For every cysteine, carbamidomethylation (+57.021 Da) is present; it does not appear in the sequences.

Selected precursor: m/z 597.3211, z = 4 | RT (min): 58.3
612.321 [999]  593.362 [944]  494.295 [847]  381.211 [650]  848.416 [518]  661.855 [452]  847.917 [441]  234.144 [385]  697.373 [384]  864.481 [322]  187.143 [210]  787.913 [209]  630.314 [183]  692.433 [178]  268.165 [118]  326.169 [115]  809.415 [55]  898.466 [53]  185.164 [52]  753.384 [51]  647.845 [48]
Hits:
  IDDKGNRVPLDVAEGDVVIFSK - probable, 90%
Mods: none | Matched intensity: 88% | Cleavages seen: 10 of 21 | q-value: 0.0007 | Precursor neutral mass: 2385.255 Da | Order not shown by the fragments: I1-V8, P9-D11, G15-D16, S21-K22
Fragment assignments:
mz,ion
234.144,y2
381.211,y3
494.295,y4
593.362,y5
692.433,y6
864.481,y8
898.466,b8
612.321,b11²⁺
661.855,b12²⁺
697.373,b13²⁺
847.917,b16²⁺
753.384,b14-NH3²⁺
326.169,PLD internal
848.416,b16²⁺ iso1

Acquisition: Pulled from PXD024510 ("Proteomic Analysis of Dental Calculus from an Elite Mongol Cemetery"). Conditions of this sample: organism: Homo sapiens; material: dental calculus (archaeological); extract: SP3 protein extraction, trypsin digest. The protein sample was treated with trypsin for digestion. The measurements were made on Q Exactive.